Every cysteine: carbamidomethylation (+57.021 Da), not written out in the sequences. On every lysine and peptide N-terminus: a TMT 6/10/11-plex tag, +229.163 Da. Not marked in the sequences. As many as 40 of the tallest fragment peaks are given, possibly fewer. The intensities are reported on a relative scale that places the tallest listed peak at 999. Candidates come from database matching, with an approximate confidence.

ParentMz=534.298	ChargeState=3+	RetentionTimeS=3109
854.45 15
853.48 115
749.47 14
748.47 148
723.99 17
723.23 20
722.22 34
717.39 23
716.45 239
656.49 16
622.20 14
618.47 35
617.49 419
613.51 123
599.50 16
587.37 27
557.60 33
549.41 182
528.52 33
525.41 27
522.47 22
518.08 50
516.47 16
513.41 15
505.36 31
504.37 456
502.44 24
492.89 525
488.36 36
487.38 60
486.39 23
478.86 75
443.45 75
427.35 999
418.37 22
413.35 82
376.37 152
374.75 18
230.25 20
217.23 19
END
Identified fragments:
  376.37 y1
  418.37 b5-18^2
  427.35 b5^2
  443.45 y5^2
  486.39 y2-18
  487.38 y2-17
  488.36 b2
  492.89 b6^2
  504.37 y2
  505.36 y2 13C
  549.41 b7^2
  557.60 y7^2
  587.37 b3
  613.51 b8^2
  617.49 y3
  618.47 y3 13C
  716.45 b4
  717.39 b4 13C
  748.47 y4
  749.47 y4 13C
  853.48 b5
  854.45 b5 13C
Putative peptide: EEVEHMIQK
Confidence: very high, 99%
Modifications: only the fixed ones
Intensity explained: 88%
Bond coverage: 7 of 8
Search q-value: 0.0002

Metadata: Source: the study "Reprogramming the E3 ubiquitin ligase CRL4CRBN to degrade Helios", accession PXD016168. Sample: Homo sapiens. Experimental condition: run type: fraction series; strain: Jurkat; material: cells; health: T-cell acute lymphoblastic leukemia cell line; time: 4 hours; tmt channels: vehicle (DMSO) x3, ALV1 1 µM, ALV2 1 µM; fraction: 15. Enzymatic digestion was performed using trypsin. The measurements used Orbitrap Fusion Lumos as the mass spectrometer and CID for fragmentation. MS2 resolution: low (0.5 m/z tolerance).